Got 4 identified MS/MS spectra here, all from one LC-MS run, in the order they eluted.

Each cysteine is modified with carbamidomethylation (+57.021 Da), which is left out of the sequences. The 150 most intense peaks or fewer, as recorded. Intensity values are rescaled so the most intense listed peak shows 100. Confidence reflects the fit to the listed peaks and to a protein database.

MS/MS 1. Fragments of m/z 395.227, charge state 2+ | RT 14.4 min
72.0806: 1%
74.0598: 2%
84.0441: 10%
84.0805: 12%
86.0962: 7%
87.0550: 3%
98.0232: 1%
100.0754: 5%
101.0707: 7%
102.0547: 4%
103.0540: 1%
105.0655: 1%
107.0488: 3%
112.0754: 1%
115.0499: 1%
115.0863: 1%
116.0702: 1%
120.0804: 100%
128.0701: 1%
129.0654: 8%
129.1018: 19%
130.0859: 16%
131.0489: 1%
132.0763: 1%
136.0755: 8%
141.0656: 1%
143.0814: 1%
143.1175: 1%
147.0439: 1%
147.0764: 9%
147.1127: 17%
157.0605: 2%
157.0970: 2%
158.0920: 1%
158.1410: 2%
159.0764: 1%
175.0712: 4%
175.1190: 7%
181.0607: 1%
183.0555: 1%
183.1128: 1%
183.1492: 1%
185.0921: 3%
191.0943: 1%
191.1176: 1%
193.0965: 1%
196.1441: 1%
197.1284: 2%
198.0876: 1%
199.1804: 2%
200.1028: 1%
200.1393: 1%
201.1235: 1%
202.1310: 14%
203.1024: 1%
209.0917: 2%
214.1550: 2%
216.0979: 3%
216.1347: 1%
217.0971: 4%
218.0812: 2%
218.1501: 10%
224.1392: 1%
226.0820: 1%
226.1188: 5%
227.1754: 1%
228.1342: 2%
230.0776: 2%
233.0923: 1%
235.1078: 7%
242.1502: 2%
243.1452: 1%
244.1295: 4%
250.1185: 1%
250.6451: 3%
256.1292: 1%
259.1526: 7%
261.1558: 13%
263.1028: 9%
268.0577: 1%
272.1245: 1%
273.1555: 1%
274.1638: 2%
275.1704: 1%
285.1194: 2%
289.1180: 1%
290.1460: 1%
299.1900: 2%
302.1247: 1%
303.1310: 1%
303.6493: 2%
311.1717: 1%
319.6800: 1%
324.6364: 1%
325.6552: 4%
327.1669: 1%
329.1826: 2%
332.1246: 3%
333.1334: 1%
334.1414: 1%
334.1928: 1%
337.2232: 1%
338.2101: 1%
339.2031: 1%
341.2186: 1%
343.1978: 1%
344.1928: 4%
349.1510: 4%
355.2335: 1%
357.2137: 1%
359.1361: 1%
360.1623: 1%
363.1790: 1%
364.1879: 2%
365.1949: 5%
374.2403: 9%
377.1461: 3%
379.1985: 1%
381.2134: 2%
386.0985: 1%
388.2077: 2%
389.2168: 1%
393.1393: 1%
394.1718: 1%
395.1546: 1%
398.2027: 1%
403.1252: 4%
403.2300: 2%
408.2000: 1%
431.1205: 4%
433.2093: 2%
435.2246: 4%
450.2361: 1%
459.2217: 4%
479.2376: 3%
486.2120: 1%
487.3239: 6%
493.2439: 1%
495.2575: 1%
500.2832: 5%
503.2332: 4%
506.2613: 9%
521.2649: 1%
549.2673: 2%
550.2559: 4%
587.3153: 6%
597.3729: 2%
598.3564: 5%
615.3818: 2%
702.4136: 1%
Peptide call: SSQILNK (99%)
Matched peaks: {"84.0441": "Q-17 immonium", "84.0805": "K-17 immonium", "86.0962": "L/I immonium", "87.0550": "N immonium", "101.0707": "Q immonium", "129.1018": "y1-18", "130.0859": "y1-17", "147.0764": "a2", "147.1127": "y1", "157.0605": "b2-18", "175.0712": "b2", "243.1452": "y2-18", "244.1295": "y2-17", "261.1558": "y2", "285.1194": "b3-18", "303.1310": "b3", "311.1717": "SQI-18 internal", "329.1826": "SQI internal", "341.2186": "ILN internal", "343.1978": "y6-17^2", "355.2335": "QIL internal", "357.2137": "y3-17", "374.2403": "y3", "398.2027": "b4-18", "487.3239": "y4", "598.3564": "y5-17", "615.3818": "y5", "702.4136": "y6"}

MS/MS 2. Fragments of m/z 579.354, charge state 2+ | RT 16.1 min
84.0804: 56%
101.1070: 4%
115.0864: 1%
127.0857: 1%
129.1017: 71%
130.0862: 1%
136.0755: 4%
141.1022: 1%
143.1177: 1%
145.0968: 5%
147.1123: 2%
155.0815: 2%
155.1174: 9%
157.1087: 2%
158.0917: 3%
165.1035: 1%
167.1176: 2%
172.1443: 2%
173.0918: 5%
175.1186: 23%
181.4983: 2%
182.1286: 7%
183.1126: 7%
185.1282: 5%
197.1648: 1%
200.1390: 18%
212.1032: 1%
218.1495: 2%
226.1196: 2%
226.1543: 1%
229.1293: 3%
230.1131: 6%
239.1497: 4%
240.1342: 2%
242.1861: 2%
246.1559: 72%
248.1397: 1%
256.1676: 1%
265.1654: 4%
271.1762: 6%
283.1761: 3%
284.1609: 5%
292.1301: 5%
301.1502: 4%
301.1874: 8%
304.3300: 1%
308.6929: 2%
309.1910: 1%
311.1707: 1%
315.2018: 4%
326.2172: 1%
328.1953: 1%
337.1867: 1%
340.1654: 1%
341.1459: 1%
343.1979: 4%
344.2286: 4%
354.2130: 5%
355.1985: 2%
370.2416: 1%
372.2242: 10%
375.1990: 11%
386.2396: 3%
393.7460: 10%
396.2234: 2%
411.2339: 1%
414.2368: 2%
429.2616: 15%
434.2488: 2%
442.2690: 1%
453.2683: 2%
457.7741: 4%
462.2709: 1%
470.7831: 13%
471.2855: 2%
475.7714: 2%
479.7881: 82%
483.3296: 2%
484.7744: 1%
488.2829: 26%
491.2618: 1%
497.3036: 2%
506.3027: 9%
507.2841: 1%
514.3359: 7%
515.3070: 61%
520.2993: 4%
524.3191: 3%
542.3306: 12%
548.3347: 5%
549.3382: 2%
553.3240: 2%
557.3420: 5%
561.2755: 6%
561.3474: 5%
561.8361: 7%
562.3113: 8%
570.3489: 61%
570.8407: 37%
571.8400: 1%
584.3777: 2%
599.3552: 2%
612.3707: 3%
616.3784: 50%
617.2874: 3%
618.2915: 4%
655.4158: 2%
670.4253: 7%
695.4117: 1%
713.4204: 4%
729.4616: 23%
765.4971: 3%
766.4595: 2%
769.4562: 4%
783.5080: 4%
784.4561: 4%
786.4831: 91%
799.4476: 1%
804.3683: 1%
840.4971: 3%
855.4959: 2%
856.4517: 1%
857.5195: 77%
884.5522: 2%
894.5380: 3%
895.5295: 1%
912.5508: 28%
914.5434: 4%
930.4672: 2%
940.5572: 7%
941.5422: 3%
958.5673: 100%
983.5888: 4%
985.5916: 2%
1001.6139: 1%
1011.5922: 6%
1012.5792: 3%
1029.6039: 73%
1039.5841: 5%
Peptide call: KATAGLKLEAR (99%)
Matched peaks: {"84.0804": "K-17 immonium", "101.1070": "a1", "145.0968": "AT-28 internal", "155.0815": "AT-18 internal", "157.1087": "y1-18", "158.0917": "y1-17", "172.1443": "a2", "173.0918": "AT internal", "175.1186": "y1", "182.1286": "b2-18", "183.1126": "b2-17", "200.1390": "b2", "212.1032": "TAG-18 internal", "229.1293": "y2-17", "230.1131": "TAG internal", "242.1861": "LK internal", "246.1559": "y2", "283.1761": "b3-18", "284.1609": "b3-17", "301.1502": "ATAG internal", "301.1874": "b3", "308.6929": "y5^2", "343.1979": "TAGL internal", "344.2286": "a4", "354.2130": "b4-18", "355.1985": "b4-17", "372.2242": "b4", "375.1990": "y3", "393.7460": "y7^2", "411.2339": "b5-18", "429.2616": "y8^2", "442.2690": "KLEA internal", "470.7831": "y9-18^2", "471.2855": "y9-18^2 M+1", "479.7881": "y9^2", "488.2829": "y4", "506.3027": "y10-18^2", "514.3359": "a6", "515.3070": "y10^2", "524.3191": "b6-18", "542.3306": "b6", "570.3489": "prec-18^2", "570.8407": "prec-17^2", "599.3552": "y5-17", "616.3784": "y5", "670.4253": "b7", "729.4616": "y6", "765.4971": "b8-18", "769.4562": "y7-17", "783.5080": "b8", "786.4831": "y7", "840.4971": "y8-17", "857.5195": "y8", "884.5522": "a9", "894.5380": "b9-18", "895.5295": "b9-17", "912.5508": "b9", "940.5572": "y9-18", "941.5422": "y9-17", "958.5673": "y9", "983.5888": "b10", "1011.5922": "y10-18", "1012.5792": "y10-17", "1029.6039": "y10"}

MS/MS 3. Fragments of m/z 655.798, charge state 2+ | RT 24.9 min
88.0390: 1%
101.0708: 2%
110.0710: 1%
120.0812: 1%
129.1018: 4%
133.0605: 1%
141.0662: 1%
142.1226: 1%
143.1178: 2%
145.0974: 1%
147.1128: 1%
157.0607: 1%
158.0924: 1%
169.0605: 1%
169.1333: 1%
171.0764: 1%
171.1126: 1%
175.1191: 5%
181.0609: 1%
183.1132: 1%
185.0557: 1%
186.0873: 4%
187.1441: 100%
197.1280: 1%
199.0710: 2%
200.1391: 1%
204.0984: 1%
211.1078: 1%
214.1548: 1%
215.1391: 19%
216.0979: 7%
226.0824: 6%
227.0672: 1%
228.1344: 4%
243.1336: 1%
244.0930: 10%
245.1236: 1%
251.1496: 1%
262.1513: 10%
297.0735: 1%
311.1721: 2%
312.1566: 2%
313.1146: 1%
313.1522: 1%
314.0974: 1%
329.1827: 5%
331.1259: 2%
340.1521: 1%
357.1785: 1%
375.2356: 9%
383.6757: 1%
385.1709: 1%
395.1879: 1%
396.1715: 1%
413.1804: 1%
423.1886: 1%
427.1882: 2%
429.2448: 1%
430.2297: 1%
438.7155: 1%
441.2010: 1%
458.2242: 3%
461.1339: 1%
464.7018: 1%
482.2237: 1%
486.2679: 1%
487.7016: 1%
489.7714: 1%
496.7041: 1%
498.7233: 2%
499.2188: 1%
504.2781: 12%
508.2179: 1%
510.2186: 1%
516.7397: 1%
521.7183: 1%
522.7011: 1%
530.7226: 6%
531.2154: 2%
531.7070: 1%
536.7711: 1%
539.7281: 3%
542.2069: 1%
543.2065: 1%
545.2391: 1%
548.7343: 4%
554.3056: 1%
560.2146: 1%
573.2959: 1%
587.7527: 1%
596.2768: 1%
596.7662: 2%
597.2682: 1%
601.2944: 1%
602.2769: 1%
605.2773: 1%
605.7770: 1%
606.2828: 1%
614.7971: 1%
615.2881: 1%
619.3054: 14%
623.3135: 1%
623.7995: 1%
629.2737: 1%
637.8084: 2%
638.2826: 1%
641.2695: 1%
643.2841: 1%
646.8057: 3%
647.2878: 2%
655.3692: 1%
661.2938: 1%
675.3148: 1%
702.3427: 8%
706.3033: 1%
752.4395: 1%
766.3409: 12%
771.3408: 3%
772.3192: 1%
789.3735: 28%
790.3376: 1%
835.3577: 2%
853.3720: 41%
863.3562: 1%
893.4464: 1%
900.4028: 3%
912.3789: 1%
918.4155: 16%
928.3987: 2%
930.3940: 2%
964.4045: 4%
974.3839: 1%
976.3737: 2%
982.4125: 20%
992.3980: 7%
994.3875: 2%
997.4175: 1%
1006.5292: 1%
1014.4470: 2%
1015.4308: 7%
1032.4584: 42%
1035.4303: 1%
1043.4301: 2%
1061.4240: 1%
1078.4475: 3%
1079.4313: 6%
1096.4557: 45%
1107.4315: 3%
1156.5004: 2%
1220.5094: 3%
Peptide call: TLNESM(ox)DELSR (99%)
Matched peaks: {"88.0390": "D immonium", "158.0924": "y1-17", "175.1191": "y1", "187.1441": "a2", "197.1280": "b2-18", "200.1391": "LN-28 internal", "215.1391": "b2", "216.0979": "NE-28 internal", "226.0824": "NE-18 internal", "228.1344": "LN internal", "243.1336": "EL internal", "244.0930": "NE internal", "245.1236": "y2-17", "262.1513": "y2", "311.1721": "b3-18", "312.1566": "b3-17", "313.1146": "NES-18 internal", "329.1827": "b3", "331.1259": "NES internal", "357.1785": "LNE internal", "375.2356": "y3", "383.6757": "y6^2", "395.1879": "y7-64^2", "427.1882": "y7^2", "430.2297": "a4", "441.2010": "b4-17", "458.2242": "b4", "486.2679": "y4-18", "504.2781": "y4", "539.7281": "y9-18^2", "548.7343": "y9^2", "596.7662": "y10-17^2", "597.2682": "y10-17^2 M+1", "601.2944": "y5-18", "602.2769": "y5-17", "605.2773": "y10^2", "605.7770": "y10^2 M+1", "606.2828": "y10^2 M+2", "619.3054": "y5", "623.7995": "prec-64^2", "647.2878": "prec-17^2", "702.3427": "y6-64", "766.3409": "y6", "789.3735": "y7-64", "835.3577": "y7-18", "853.3720": "y7", "918.4155": "y8-64", "964.4045": "y8-18", "982.4125": "y8", "1032.4584": "y9-64", "1078.4475": "y9-18", "1079.4313": "y9-17", "1096.4557": "y9"}

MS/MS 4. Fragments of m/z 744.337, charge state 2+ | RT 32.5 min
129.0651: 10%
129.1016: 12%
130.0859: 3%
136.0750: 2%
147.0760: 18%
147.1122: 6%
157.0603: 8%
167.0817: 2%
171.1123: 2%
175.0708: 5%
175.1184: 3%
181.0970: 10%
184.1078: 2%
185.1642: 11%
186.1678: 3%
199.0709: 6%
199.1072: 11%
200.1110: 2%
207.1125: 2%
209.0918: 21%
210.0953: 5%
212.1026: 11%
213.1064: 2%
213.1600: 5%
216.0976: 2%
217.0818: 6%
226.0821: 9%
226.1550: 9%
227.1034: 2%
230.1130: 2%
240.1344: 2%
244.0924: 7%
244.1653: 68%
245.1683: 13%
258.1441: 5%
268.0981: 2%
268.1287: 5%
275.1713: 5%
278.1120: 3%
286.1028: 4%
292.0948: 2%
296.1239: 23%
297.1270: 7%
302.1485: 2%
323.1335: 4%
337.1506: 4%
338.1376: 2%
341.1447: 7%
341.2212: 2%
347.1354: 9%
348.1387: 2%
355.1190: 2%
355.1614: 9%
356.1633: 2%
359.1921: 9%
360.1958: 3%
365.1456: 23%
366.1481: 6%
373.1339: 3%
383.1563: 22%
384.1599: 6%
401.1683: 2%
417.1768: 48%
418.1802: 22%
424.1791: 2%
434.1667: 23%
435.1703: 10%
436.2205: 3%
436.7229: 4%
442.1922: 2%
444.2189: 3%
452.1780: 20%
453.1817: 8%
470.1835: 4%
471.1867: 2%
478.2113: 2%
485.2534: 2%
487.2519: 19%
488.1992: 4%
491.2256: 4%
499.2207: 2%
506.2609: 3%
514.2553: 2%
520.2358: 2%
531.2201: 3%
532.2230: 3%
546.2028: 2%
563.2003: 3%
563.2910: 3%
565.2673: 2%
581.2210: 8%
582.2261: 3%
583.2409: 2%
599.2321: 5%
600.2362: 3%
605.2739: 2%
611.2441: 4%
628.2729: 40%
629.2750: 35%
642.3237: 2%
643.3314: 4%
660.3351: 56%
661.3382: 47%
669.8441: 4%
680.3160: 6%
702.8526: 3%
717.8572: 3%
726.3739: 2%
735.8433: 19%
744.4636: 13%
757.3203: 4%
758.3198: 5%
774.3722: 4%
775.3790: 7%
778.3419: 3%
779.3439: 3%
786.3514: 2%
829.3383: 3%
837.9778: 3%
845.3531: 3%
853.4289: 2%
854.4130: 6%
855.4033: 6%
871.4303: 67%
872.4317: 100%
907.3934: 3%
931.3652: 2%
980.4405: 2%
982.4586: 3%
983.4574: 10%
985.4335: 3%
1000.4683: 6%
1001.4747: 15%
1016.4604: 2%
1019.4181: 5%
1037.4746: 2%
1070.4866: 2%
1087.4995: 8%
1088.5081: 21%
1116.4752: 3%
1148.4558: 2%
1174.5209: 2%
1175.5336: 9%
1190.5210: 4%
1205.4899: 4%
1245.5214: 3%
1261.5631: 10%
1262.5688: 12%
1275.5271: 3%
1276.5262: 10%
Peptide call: EPSSSEPNPGFDPK (99%)
Matched peaks: {"129.1016": "y1-18", "130.0859": "y1-17", "147.1122": "y1", "199.1072": "a2", "200.1110": "a2 M+1", "209.0918": "b2-18", "210.0953": "b2-18 M+1", "226.1550": "y2-18", "227.1034": "b2", "244.1653": "y2", "245.1683": "y2 M+1", "296.1239": "b3-18", "297.1270": "b3-18 M+1", "302.1485": "PGF internal", "323.1335": "EPN-18 internal", "341.1447": "EPN internal", "359.1921": "y3", "360.1958": "y3 M+1", "383.1563": "b4-18", "384.1599": "b4-18 M+1", "401.1683": "b4", "417.1768": "PGFD internal", "418.1802": "PGFD internal M+1", "436.2205": "y8^2", "470.1835": "b5-18", "471.1867": "b5-18 M+1", "488.1992": "b5", "506.2609": "y4", "563.2910": "y5", "599.2321": "b6-18", "600.2362": "b6-18 M+1", "628.2729": "PNPGFD internal", "642.3237": "y6-18", "660.3351": "y6", "661.3382": "y6 M+1", "774.3722": "y7", "853.4289": "y8-18", "854.4130": "y8-17", "871.4303": "y8", "907.3934": "b9-18", "982.4586": "y9-18", "983.4574": "y9-17", "1000.4683": "y9", "1070.4866": "y10-17", "1087.4995": "y10", "1174.5209": "y11", "1261.5631": "y12", "1262.5688": "y12 M+1"}

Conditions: Derived from Lathyrus oleraceus. Sample details: material: chloroplast membrane fraction; extract: sucrose gradient membrane fraction, in-gel tryptic digest. The proteins were cleaved with trypsin. Data acquired on Orbitrap Eclipse.